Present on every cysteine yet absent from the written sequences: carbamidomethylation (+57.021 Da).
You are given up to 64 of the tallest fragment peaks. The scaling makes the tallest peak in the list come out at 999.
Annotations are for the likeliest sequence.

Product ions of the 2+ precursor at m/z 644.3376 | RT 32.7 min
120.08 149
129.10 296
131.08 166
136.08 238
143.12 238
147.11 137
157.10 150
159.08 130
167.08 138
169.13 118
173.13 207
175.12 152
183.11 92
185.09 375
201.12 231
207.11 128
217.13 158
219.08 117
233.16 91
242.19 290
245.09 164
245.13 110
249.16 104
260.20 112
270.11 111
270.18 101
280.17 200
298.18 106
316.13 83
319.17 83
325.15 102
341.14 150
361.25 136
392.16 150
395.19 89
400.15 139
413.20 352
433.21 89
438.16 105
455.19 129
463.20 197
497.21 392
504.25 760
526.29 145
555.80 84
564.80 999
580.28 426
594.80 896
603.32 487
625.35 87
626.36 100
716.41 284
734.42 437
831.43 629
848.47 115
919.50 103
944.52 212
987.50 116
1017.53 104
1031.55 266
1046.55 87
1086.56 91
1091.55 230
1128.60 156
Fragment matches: 136.08 = immonium Y | 169.13 = a2+ | 175.12 = y1+ | 270.11 = int(PGD) | 341.14 = int(PGDA) | 455.19 = int(PGDAN) | 594.80 = y11++ | 716.41 = y6-H2O+ | 734.42 = y6+ | 831.43 = y7-NH3+ | 848.47 = y7+ | 919.50 = y8+ | 1091.55 = y10+
Possible identities:
1. VPGDANPVYSIR, confident
Error: -1.0 ppm
Backbone bonds with an ion: 6 of 11
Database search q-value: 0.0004
Organism: Psylliodes chrysocephalus
Precursor neutral mass: 1286.661 Da
Order not fixed by the main ion series: G3-D4, P7-I11

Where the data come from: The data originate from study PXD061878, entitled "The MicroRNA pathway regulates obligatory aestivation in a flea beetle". The sample material stems from Psylliodes chrysocephalus. The study asks whether the microRNA pathway regulates obligatory summer dormancy (aestivation) in the cabbage stem flea beetle. Female adults fed dsRNA against Dicer-1 and Drosha, or control dsRNA against GFP, were sampled before aestivation (5 days) and during aestivation (15 days), with controls also at 30 days. Whole-body proteomes were compared by label-free quantification. Recorded for this sample: material: whole body, adult females (pool of 4). Digestion protease: trypsin. How were the spectra acquired? On Q Exactive, using HCD.